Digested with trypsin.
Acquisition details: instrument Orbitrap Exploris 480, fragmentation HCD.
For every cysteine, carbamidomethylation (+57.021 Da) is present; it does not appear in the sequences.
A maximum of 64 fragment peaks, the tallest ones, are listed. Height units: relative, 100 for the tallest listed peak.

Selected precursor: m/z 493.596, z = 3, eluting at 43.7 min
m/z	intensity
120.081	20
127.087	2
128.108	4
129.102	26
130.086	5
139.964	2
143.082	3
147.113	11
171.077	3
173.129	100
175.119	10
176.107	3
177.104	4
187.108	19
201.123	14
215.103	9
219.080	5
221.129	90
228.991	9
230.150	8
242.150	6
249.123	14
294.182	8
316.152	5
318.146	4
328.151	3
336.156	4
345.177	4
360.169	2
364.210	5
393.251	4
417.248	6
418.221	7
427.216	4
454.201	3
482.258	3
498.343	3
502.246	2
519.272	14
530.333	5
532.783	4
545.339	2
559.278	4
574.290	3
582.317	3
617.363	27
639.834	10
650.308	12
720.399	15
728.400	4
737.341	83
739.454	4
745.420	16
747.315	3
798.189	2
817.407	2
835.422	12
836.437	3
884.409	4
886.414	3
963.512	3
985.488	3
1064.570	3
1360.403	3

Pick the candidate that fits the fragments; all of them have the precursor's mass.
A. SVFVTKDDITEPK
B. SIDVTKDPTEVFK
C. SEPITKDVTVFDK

B, peptide SIDVTKDPTEVFK.

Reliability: confident, 99%
Annotation:
120.081  F immonium
129.102  y1-18
130.086  y1-17
147.113  y1
173.129  a2
201.123  b2
294.182  y2
316.152  b3
328.151  int(PTE)
345.177  int(TKD)
393.251  y3
418.221  y7^2+
427.216  int(PTEV)
482.258  y8^2+
532.783  y9^2+
574.290  int(PTEVF)
582.317  y10^2+
639.834  y11^2+
720.399  y6
817.407  y7-18
835.422  y7
963.512  y8
1064.570  y9
Probable second peptide in the scan: TFSMTGWR [z=2] - y1 175.119, b2 249.123, b3 336.156, y4 519.272, y5 650.308, y6 737.341, y7 884.409